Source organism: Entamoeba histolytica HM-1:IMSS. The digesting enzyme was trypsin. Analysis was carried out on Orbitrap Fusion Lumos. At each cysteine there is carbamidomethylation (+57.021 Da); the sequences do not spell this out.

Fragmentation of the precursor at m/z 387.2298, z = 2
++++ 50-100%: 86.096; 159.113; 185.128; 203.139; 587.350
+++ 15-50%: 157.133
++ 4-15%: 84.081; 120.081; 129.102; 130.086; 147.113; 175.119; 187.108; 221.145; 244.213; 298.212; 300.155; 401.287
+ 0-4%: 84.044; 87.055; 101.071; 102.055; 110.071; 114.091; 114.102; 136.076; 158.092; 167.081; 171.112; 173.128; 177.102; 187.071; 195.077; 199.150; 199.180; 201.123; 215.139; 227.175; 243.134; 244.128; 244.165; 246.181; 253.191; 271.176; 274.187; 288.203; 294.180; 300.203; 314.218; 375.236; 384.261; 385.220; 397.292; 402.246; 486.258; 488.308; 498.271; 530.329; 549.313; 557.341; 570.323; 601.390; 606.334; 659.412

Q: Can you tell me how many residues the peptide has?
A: The peptide is 7 residues long.

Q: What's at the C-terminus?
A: It is arginine (R).

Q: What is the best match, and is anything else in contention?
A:
- SVGEILR - secure

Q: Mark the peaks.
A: imm. L/I 86.096, a2 159.113, y5 587.350, y1 175.119, b2 187.108, y3 401.287, internal-GEI 300.155, internal-IL 227.175, y2-NH3 271.176, imm. E-H2O 84.044, internal-IL-CO 199.180, y4 530.329, y2 288.203, y1-NH3 158.092, internal-EI 243.134, internal-GE 187.071, y5(2+) 294.180, imm. E 102.055, internal-EI-CO 215.139, b5 486.258, y3-NH3 384.261, y5-NH3 570.323, b3 244.128

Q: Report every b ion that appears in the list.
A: b2, b3 and b5.

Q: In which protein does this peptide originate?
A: RNAseL inhibitor-like protein, putative (EHI_156200, B1N3P0), residues 190 to 196 (other genes whose proteins hold it: 1).

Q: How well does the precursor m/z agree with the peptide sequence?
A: From the calculated m/z, 387.2294, an error of +1.0 ppm follows.